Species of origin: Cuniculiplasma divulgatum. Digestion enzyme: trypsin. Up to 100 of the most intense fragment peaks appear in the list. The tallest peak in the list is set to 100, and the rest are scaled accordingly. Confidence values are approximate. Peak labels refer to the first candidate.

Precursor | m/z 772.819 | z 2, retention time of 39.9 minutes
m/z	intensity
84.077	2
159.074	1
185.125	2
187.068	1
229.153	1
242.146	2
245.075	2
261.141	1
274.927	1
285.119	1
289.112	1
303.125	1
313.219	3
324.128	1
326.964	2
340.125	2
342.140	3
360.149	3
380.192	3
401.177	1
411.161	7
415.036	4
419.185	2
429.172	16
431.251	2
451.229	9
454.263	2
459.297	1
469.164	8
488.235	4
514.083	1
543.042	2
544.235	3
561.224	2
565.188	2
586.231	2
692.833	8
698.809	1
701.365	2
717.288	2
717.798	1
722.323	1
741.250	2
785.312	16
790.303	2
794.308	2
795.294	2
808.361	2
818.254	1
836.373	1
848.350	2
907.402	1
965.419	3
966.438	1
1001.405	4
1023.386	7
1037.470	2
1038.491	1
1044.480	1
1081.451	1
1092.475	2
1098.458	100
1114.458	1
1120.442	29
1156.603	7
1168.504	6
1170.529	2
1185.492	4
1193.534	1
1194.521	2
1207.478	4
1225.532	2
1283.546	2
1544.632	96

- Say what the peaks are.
  * 565.188 = y6
* 790.303 = y9 +APG
* 1001.405 = y12 +PGG
* 1098.458 = y13 +P
* 1185.492 = y14 +S
* 289.112 = b4
* 360.149 = b5 +A
* 544.235 = b7 +SP
* 1037.470 = b14
* 1168.504 = b15 +M
* 1225.532 = b16 +G
* 245.075 = y2-18
* 342.140 = b5-18
* 429.172 = b6-18
* 808.361 = b11-18
* 1544.632 = prec
* 380.192 = int PPGGA

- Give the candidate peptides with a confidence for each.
  GSGSASPPGGAPGGMGGED
How sure: 99%

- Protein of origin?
  Thermosome subunit beta (CSP5_0468, A0A1N5T5J7), residues 524 to 542; number of other genes with the same peptide: 1.

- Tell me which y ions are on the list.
  y6, y9, y12, y13 and y14.

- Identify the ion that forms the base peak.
  m/z 1098.458 is y13: the last 13 residues (PPGGAPGGMGGED), charge 1+.